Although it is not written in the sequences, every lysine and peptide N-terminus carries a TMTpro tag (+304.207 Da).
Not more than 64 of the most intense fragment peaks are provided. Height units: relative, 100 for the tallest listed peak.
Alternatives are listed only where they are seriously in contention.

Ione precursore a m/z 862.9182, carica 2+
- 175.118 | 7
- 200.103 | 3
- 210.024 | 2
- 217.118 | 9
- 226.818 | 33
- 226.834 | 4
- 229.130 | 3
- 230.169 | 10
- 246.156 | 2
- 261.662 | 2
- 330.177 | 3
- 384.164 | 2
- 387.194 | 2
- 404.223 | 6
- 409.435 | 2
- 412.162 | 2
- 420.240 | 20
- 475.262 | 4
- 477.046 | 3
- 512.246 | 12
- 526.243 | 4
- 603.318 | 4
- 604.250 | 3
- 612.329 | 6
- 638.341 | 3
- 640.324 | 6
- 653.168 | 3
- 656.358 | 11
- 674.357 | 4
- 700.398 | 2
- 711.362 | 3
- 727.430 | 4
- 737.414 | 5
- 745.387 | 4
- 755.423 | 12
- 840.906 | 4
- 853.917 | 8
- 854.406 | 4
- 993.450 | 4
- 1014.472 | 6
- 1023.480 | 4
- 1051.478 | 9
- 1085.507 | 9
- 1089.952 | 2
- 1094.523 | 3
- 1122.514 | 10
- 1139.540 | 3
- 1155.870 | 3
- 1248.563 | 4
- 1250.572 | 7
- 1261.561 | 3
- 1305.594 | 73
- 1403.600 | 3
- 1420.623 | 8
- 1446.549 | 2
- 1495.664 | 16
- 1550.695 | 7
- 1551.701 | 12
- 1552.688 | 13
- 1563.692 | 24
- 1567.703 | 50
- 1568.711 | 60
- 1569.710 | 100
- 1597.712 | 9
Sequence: DGYAD(-18.01)GWAQAGTAR
Estimated confidence: strong, 85%
Next best: -
Elemental formula: C69[13C]7H110N20[15N]2O24 | Calculated monoisotopic mass: 1723.8239 Da | Mass error: -1.2 ppm | Residues whose order the peaks leave open: D5-W7, G11-T12
Annotation:
y13 1305.59
b1 420.24
b8 1122.51
y11 1085.51
b7 1051.48
precursor-H2O++ 853.92
b9 1250.57
y1 175.12
y10 1014.47
b3 640.32
y4 404.22
a3 612.33
y6 603.32
y12 1248.56
precursor-NH3++ 854.41
y7 674.36
y5 475.26
a7 1023.48
y3-NH3 330.18
b4 711.36
y2-NH3 229.13
a8 1094.52
y4-NH3 387.19
int(AD(-18.01)GW) 412.16
y2 246.16

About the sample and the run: Enzymatic digestion was performed using trypsin. Measurements were performed with Orbitrap Fusion Lumos as the instrument.